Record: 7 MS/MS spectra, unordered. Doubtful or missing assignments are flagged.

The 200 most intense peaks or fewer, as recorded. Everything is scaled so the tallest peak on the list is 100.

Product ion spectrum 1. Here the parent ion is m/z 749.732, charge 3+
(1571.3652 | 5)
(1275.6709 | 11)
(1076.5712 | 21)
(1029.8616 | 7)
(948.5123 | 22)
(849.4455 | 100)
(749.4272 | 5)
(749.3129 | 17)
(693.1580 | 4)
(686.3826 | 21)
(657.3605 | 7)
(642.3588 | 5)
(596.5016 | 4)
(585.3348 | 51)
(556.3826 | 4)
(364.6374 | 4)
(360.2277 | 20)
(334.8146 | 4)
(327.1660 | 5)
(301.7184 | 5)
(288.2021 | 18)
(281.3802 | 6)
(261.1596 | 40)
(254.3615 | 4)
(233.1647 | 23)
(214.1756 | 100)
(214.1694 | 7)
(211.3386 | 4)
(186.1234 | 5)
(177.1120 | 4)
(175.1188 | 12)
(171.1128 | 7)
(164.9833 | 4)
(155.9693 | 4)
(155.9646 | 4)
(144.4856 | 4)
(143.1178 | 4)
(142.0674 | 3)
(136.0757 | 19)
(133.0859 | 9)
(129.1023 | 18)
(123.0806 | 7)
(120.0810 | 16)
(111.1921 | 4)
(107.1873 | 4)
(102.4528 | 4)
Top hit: LFVLNSPSNPTGAVYTPAEIR with an M+1 precursor (prob. 90%)
Molecular formula: C102H160N26O31 | Share of listed intensity explained: 59% | Protein's organism: Synechocystis sp.
Fragment ions:
  120.0810 immonium F
  136.0757 immonium Y
  143.1178 AV-CO internal
  171.1128 AV internal
  175.1188 y1
  233.1647 a2
  261.1596 b2
  288.2021 y2
  327.1660 PTGA internal
  360.2277 b3
  585.3348 y5
  657.3605 b6-NH3
  686.3826 y6
  849.4455 y7
  948.5123 y8
  1076.5712 y10

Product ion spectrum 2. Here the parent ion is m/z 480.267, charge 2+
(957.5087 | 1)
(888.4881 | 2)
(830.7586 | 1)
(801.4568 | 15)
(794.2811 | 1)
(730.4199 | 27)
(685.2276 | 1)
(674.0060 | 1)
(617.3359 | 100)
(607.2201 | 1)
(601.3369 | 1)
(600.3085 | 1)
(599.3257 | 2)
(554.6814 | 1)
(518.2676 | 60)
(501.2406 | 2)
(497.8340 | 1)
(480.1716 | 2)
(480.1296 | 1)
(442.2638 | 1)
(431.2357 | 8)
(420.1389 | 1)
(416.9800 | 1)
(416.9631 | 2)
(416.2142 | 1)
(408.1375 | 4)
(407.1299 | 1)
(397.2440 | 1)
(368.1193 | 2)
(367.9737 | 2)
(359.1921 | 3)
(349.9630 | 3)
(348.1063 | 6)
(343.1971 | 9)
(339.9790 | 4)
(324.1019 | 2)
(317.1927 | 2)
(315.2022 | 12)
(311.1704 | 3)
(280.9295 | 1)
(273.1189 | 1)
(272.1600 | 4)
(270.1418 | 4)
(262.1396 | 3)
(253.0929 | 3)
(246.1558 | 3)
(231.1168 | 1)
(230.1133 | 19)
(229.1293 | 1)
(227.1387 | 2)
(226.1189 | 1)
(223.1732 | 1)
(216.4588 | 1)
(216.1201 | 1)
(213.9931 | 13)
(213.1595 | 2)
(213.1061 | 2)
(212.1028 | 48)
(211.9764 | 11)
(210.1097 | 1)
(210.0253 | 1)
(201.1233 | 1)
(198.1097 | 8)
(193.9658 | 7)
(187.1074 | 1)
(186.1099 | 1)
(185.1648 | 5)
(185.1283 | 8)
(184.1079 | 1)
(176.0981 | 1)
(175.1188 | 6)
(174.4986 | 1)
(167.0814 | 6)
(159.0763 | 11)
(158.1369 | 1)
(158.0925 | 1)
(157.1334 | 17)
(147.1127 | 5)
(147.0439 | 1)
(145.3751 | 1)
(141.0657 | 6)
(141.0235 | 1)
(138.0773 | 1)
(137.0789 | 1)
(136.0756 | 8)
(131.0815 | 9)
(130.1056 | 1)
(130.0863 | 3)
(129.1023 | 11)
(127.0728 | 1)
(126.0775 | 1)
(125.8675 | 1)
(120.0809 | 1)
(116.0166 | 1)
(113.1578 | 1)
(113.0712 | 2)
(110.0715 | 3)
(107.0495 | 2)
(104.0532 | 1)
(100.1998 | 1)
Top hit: ASAIVSNAAR (prob. 99%)
Molecular formula: C39H70N14O14 | Share of listed intensity explained: 72% | Protein's organism: Synechocystis sp. | Cleavage: one end was not made by the enzyme
Fragment ions:
  131.0815 a2
  141.0657 b2-H2O
  157.1334 AI-CO internal
  158.0925 y1-NH3
  158.1369 AI-CO internal isotope
  159.0763 b2
  175.1188 y1
  185.1283 AI internal
  185.1648 IV-CO internal
  187.1074 VS internal
  212.1028 b3-H2O
  213.1061 b3-H2O isotope
  213.1595 IV internal
  229.1293 y2-NH3
  230.1133 b3
  231.1168 b3 isotope
  246.1558 y2
  272.1600 SAI internal
  273.1189 SNA internal
  315.2022 a4
  317.1927 y3
  343.1971 b4
  431.2357 y4
  442.2638 b5
  501.2406 y5-NH3
  518.2676 y5
  599.3257 y6-H2O
  600.3085 y6-NH3
  617.3359 y6
  730.4199 y7
  801.4568 y8
  888.4881 y9

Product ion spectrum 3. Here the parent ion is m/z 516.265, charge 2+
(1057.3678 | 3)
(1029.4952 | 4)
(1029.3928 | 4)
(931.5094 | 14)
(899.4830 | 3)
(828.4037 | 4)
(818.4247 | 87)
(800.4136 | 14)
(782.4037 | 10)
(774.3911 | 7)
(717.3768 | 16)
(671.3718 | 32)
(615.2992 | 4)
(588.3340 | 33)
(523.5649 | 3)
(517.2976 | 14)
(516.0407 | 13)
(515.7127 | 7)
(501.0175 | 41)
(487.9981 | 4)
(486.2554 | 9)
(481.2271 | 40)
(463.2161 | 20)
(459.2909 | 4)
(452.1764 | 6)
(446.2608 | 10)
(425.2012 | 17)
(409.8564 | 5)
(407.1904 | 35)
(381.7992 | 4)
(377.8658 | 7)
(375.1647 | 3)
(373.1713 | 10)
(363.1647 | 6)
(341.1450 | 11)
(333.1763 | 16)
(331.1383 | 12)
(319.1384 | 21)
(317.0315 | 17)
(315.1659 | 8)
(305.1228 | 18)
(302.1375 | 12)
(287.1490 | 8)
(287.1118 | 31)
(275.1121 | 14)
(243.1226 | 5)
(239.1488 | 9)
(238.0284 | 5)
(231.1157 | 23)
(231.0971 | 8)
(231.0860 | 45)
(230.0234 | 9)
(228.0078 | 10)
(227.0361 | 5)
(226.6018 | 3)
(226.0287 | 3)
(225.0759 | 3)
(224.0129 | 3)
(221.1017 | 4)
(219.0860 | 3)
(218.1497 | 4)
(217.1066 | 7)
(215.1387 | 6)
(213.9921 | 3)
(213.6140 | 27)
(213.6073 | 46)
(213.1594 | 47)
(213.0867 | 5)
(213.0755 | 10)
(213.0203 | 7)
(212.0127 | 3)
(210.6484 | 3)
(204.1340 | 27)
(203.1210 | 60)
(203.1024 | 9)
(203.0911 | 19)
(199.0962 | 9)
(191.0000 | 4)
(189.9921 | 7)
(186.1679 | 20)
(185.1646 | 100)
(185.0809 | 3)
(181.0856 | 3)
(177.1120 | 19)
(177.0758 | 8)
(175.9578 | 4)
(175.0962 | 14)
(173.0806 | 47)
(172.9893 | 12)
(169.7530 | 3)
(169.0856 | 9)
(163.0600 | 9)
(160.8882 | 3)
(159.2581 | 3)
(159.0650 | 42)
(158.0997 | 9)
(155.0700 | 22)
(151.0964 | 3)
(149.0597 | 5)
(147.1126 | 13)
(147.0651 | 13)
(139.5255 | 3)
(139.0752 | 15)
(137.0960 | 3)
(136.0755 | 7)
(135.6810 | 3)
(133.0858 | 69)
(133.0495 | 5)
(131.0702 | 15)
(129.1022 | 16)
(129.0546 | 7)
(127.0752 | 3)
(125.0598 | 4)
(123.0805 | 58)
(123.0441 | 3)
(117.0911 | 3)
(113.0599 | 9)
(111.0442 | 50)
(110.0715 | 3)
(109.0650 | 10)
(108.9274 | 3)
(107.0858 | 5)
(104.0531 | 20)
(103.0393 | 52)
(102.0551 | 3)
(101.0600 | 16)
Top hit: MVEPDQLAK with an M+1 precursor (prob. 60%)
Fragment ions:
  102.0551 immonium E
  104.0531 immonium M
  129.1022 y1-H2O
  147.1126 y1
  203.1210 a2
  218.1497 y2
  231.1157 b2
  459.2909 y4
  671.3718 y6
  782.4037 y7-H2O
  800.4136 y7
  899.4830 y8

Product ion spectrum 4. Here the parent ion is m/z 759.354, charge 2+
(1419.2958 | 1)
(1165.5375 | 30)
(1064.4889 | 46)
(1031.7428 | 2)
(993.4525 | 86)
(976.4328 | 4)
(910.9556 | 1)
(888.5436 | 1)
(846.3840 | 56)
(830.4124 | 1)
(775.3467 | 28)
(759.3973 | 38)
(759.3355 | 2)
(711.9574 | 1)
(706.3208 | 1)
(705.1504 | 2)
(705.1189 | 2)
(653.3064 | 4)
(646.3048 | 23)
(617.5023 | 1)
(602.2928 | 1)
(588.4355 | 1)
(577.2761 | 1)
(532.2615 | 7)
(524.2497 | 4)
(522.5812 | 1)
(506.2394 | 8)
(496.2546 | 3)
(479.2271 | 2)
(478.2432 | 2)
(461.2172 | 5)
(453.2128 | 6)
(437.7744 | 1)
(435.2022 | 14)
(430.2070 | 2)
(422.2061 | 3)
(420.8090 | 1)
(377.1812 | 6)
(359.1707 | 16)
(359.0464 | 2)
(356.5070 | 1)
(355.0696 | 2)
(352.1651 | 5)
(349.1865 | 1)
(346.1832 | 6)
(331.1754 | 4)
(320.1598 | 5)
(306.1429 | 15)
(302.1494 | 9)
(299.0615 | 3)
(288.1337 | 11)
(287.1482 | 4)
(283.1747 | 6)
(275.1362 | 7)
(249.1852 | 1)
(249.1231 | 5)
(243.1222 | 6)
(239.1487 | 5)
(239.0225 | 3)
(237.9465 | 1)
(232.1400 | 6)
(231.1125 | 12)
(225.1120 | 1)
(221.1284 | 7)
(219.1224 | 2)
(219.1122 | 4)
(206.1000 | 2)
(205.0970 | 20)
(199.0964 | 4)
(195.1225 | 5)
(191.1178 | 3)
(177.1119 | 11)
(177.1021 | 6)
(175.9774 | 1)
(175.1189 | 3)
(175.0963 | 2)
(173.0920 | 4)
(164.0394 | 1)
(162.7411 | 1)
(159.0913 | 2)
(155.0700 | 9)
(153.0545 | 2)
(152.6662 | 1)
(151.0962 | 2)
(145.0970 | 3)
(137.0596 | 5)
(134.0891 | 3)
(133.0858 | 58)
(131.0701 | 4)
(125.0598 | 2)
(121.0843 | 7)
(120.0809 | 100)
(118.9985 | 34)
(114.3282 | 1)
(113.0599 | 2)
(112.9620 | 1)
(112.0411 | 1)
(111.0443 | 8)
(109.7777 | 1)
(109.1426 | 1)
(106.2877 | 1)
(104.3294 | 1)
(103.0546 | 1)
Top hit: FGFTAFAENWNGR with an M+1 precursor (prob. 99%)
Molecular formula: C71H93N19O19 | Share of listed intensity explained: 64% | Protein's organism: Synechocystis sp.
Fragment ions:
  120.0809 immonium F
  121.0843 immonium F isotope
  145.0970 TA-CO internal
  159.0913 immonium W
  173.0920 TA internal
  175.1189 y1
  177.1021 a2
  191.1178 AF-CO internal
  205.0970 b2
  206.1000 b2 isotope
  219.1122 AF internal
  221.1284 FT-CO internal
  231.1125 FT-H2O internal
  232.1400 y2
  249.1231 FT internal
  288.1337 GFT-H2O internal
  302.1494 FTA-H2O internal
  306.1429 GFT internal
  320.1598 FTA internal
  346.1832 y3
  352.1651 b3
  377.1812 GFTA internal
  435.2022 b4-H2O
  453.2128 b4
  496.2546 a5
  506.2394 b5-H2O
  524.2497 b5
  532.2615 y4
  646.3048 y5
  653.3064 b6-H2O
  775.3467 y6
  846.3840 y7
  976.4328 y8-NH3
  993.4525 y8
  1064.4889 y9
  1165.5375 y10

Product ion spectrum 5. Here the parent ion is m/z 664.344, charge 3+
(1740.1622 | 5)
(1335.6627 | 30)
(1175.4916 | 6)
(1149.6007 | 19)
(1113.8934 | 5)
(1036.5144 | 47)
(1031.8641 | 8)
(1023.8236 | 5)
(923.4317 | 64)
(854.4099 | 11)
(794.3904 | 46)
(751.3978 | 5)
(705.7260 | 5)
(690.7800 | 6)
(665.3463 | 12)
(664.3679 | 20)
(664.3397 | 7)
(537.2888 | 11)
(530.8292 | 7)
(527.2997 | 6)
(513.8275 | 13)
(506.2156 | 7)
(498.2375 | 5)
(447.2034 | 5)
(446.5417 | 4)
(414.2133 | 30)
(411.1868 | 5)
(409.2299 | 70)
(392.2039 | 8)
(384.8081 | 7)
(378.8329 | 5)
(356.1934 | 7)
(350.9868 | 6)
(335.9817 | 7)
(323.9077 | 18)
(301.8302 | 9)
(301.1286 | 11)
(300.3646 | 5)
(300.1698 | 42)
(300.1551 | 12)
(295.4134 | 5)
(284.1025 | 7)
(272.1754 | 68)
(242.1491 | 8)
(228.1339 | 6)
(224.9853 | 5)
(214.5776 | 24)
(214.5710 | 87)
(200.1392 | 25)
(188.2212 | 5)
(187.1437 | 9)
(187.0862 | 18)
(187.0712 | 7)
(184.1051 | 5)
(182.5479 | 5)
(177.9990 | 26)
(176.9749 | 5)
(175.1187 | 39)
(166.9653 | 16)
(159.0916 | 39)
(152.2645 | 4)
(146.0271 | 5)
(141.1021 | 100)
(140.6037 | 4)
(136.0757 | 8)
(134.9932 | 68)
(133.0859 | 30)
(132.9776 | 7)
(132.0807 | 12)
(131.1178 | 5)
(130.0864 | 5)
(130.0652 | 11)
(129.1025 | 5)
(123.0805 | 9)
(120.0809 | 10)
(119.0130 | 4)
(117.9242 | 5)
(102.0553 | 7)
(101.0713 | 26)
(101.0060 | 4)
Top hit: LWNLQGELLEEQQPHR with an M+1 precursor (prob. 99%)
Molecular formula: C88H136N26O27 | Share of listed intensity explained: 43% | Protein's organism: Synechocystis sp.
Fragment ions:
  101.0713 immonium Q
  102.0553 immonium E
  159.0916 immonium W
  175.1187 y1
  272.1754 a2
  300.1551 GEL internal
  300.1698 b2
  356.1934 NLQ internal
  392.2039 y3-NH3
  409.2299 y3
  414.2133 b3
  527.2997 b4
  537.2888 y4
  794.3904 y6
  923.4317 y7
  1036.5144 y8
  1149.6007 y9
  1335.6627 y11

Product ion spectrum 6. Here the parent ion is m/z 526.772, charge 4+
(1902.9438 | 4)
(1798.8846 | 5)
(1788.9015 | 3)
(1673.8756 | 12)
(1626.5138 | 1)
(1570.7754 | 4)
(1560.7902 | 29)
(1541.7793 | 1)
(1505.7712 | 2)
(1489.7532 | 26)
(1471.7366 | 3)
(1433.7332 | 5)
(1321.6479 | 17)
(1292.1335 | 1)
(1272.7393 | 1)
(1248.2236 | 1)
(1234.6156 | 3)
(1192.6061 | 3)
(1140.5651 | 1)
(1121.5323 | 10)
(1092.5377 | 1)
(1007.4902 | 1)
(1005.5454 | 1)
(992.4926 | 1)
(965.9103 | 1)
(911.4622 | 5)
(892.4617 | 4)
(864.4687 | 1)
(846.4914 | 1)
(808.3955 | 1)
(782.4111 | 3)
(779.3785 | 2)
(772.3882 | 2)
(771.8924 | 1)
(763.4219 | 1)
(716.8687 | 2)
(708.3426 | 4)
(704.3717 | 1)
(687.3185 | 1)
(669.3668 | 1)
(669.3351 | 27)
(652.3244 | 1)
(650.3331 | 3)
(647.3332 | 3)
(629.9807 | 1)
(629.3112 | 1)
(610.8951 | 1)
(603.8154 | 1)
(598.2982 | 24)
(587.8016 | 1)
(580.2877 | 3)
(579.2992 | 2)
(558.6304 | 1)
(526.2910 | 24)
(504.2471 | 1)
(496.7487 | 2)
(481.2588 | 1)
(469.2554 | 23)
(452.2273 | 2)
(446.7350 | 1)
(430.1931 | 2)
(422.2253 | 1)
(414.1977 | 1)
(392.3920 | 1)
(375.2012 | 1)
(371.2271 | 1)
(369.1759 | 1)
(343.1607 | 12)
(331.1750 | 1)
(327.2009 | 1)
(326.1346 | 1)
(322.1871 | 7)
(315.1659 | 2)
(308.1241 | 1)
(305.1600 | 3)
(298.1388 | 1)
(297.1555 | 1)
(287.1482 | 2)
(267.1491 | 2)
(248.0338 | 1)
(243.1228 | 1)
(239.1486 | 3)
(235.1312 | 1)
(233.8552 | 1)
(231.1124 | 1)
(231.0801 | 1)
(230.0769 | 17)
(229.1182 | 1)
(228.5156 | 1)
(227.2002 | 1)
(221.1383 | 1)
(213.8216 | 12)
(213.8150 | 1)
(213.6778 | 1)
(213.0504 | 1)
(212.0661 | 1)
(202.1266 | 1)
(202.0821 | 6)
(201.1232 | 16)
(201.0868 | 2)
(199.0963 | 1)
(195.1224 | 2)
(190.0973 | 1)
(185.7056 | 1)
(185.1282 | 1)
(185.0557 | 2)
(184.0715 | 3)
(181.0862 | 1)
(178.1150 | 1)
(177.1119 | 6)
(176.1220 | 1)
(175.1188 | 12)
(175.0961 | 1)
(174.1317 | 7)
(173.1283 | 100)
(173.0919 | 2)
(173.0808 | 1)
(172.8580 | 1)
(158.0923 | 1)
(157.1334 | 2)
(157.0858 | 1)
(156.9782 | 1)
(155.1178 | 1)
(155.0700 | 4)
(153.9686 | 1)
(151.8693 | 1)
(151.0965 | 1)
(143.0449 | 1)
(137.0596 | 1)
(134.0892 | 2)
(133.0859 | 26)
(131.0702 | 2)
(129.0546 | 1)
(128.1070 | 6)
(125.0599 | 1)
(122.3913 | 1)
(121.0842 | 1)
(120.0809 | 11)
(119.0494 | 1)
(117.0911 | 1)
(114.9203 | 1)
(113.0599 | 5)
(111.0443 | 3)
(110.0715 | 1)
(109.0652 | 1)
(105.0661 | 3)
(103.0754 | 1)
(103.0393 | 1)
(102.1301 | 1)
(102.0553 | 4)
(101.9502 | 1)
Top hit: SINDLAGHRLDEIAEFFR with an M+1 precursor (prob. 99%)
Molecular formula: C93H143N27O29 | Share of listed intensity explained: 66% | Protein's organism: Synechocystis sp.
Fragment ions:
  102.0553 immonium E
  110.0715 immonium H
  120.0809 immonium F
  121.0842 immonium F isotope
  157.1334 LA-CO internal
  158.0923 y1-NH3
  173.0919 AE-CO internal
  173.1283 a2
  174.1317 a2 isotope
  175.1188 y1
  176.1220 y1 isotope
  185.1282 LA internal
  201.0868 AE internal
  201.1232 b2
  202.0821 ND-CO internal
  202.1266 b2 isotope
  229.1182 DL internal
  230.0769 ND internal
  231.0801 ND internal isotope
  235.1312 y3++
  297.1555 b3-H2O
  298.1388 b3-NH3
  305.1600 y2-NH3
  315.1659 b3
  322.1871 y2
  343.1607 IND internal
  414.1977 NDLA internal
  422.2253 AGHR internal
  430.1931 b4
  452.2273 y3-NH3
  469.2554 y3
  558.6304 y14+++
  580.2877 y4-H2O
  587.8016 b11-H2O++
  598.2982 y4
  652.3244 b12-H2O++
  669.3351 y5
  716.8687 y11++
  771.8924 y13-H2O++
  772.3882 y13-NH3++
  808.3955 b8
  911.4622 y7
  1192.6061 b11
  1321.6479 b12
  1471.7366 y12-H2O
  1489.7532 y12
  1505.7712 b14
  1560.7902 y13
  1673.8756 y14
  1788.9015 y15
  1902.9438 y16

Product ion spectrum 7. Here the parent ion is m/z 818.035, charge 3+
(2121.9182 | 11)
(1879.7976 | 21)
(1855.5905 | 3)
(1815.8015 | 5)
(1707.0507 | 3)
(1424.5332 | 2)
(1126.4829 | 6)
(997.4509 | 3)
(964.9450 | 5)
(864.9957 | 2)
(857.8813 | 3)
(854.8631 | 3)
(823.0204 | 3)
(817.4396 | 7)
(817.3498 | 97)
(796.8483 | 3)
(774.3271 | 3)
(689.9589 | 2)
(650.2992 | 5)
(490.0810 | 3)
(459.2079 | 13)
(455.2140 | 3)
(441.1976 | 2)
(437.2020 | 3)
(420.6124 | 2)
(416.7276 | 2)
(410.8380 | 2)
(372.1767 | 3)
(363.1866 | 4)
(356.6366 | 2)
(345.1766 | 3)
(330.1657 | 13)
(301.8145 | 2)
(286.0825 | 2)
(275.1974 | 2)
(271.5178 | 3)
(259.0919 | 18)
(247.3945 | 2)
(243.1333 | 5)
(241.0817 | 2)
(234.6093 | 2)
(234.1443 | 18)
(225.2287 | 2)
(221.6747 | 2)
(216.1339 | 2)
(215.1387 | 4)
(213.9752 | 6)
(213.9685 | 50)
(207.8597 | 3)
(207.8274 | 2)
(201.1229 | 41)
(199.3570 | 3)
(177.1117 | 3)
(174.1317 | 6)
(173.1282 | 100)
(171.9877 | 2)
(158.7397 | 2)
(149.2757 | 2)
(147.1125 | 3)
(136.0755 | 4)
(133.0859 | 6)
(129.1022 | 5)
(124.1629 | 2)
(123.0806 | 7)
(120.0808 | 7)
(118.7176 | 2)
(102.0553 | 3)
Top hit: SLEEITADTERDFFM[+15.9949]SAEESK with an M+1 precursor (prob. 90%)
Molecular formula: C103H159N25O42S | Share of listed intensity explained: 52% | Protein's organism: Synechocystis sp.
Fragment ions:
  102.0553 immonium E
  120.0808 immonium F
  129.1022 y1-H2O
  147.1125 y1
  173.1282 a2
  174.1317 a2 isotope
  201.1229 b2
  215.1387 IT internal
  216.1339 y2-H2O
  234.1443 y2
  241.0817 EE-H2O internal
  243.1333 LE internal
  259.0919 EE internal
  330.1657 b3
  345.1766 y3-H2O
  363.1866 y3
  372.1767 LEE internal
  441.1976 b4-H2O
  459.2079 b4
  650.2992 y6
  796.8483 y13++
  1815.8015 y16-CH4SO
  1879.7976 y16
  2121.9182 y18

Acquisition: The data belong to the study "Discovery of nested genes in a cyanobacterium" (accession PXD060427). The analysed material came from Synechocystis sp. PCC 6803. High-density culture, rhamnose induction 24 h, bead lysis, DDM solubilisation, anti-FLAG M2 co-IP, FLAG peptide elution; Lys-C/trypsin digestion, StageTip cleanup; EASY-nLC 1200 C18 36 min gradient, Q Exactive HF DDA top7 HCD. The digestion used trypsin. Spectra from Q Exactive HF. Processing: isotope clusters collapsed and converted to charge 1; other peaks left as measured.